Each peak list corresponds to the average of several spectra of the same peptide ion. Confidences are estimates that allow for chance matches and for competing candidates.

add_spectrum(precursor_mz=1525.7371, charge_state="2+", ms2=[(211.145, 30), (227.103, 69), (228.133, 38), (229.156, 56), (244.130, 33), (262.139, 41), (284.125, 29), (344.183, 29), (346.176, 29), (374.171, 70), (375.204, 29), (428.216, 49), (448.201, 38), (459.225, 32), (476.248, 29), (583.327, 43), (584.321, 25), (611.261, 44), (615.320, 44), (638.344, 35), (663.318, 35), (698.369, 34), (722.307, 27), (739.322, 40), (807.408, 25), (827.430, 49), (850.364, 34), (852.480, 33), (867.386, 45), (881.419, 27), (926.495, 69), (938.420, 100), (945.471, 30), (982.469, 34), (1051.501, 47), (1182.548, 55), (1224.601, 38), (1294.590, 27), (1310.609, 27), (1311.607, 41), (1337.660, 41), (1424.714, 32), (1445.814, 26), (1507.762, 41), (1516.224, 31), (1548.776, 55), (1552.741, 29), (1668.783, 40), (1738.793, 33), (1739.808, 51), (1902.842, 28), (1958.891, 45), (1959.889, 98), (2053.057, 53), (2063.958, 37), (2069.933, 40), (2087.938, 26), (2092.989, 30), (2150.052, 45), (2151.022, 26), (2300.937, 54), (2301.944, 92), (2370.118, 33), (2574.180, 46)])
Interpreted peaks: 262.14 is y2, 881.42 is y7, 982.47 is y8, 1224.60 is y10, 1337.66 is y11, 1507.76 is y13, 2092.99 is y18, 2150.05 is y19, 2370.12 is y21, 244.13 is y2-H2O, 344.18 is y3-NH3, 346.18 is b3-H2O, 2151.02 is y19 isotope
Sequences that fit:
* YSLAFVGYGPETEEAVIELTYNWGVDK - 90%
Molecular formula: C142H204N30O45
Theoretical neutral mass: 3049.4597 Da
Matched intensity: 17%
Backbone bonds with an ion: 9 of 26
Protein match: Lactoylglutathione lyase (gloA, P0AC81)
Residues: 39-65
Order not fixed by the main ion series: Y1-V6, G7-Y8, P10-E14, A15-V16, E18-L19, Y21-V25, D26-K27

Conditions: Taxonomy: Escherichia coli. Fragmented using HCD.